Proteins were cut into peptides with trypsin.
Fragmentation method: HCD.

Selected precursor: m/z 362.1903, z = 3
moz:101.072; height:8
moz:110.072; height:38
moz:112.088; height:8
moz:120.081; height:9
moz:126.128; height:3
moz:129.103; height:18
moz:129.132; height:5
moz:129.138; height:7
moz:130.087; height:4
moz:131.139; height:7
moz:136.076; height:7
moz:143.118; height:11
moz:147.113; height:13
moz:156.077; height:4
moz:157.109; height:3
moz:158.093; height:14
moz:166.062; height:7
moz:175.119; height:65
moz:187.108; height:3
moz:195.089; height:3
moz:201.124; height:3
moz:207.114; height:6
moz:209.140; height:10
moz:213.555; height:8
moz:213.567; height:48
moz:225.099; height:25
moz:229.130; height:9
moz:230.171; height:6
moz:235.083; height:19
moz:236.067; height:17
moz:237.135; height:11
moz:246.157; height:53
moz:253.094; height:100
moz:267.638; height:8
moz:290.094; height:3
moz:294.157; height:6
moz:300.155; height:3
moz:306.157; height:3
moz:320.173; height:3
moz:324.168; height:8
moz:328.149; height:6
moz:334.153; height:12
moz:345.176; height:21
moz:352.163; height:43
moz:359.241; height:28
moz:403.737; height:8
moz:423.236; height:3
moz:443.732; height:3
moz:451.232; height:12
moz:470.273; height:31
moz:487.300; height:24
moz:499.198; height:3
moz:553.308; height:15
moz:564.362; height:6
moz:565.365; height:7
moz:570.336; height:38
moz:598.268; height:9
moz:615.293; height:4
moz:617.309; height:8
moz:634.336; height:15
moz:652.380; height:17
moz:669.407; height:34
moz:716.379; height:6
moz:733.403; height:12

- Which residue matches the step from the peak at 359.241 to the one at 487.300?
  The gap amounts to 128.059; the matching residue is glutamine (Q) at residue mass 128.059.

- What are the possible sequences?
  VDHVM(ox)QLAR - very strong

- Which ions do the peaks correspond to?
  101.07: imm(Q); 110.07: imm(H); 112.09: imm(R-NH3); 157.11: y1-H2O; 158.09: y1-NH3; 175.12: y1; 187.11: a2; 209.14: internal HV-CO; 225.10: internal DH-CO; 229.13: y2-NH3; 237.14: internal HV; 246.16: y2; 253.09: internal DH; 324.17: a3; 334.15: b3-H2O; 352.16: b3; 359.24: y3; 423.24: a4; 451.23: b4; 470.27: y4-NH3; 487.30: y4; 499.20: internal DHVM(ox); 570.34: y5-CH4SO; 598.27: b5; 617.31: y5-NH3; 634.34: y5; 669.41: y6-CH4SO; 716.38: y6-NH3; 733.40: y6